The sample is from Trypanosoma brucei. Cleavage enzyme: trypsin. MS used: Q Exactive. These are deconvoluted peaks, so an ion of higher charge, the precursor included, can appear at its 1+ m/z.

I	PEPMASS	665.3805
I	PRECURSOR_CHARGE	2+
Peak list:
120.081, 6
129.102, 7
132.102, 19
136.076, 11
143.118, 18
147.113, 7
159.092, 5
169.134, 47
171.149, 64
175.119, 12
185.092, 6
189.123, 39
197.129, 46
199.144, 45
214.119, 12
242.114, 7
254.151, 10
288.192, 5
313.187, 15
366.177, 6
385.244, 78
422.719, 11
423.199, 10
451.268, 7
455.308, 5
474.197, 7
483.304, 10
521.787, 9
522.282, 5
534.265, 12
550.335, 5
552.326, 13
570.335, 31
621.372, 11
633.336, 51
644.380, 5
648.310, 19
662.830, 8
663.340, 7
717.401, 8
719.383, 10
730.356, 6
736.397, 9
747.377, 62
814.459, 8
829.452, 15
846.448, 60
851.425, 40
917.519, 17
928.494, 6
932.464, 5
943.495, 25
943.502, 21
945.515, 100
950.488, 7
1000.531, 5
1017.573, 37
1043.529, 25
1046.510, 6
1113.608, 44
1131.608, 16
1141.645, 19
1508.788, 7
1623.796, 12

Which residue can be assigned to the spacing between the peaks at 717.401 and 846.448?
Measured gap 129.047 versus residue mass 129.043: a match to glutamate (E).

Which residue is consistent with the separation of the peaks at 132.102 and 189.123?
Delta = 57.021; match: glycine (G) (residue mass 57.021).

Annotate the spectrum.
132.102 -> y1 +L | 189.123 -> y2 +G | 288.192 -> y3 +V | 385.244 -> y4 +P | 1017.573 -> y10 | 1131.608 -> y11 +N | 199.144 -> b2 +VV | 313.187 -> b3 +N | 717.401 -> b7 | 846.448 -> b8 +E | 945.515 -> b9 +V | 521.787 -> b10²⁺ +P | 1141.645 -> b11 +V | 1113.608 -> y11-H2O | 928.494 -> b9-NH3 | 171.149 -> a2 | 917.519 -> a9 | 169.134 -> VP-CO internal | 197.129 -> VP internal | 214.119 -> VN internal | 254.151 -> PVG internal | 366.177 -> HEV internal | 423.199 -> GHEV internal | 534.265 -> PLGHE internal | 633.336 -> PLGHEV internal

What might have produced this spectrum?
VVNPLGHEVPVGL (confidence 99%)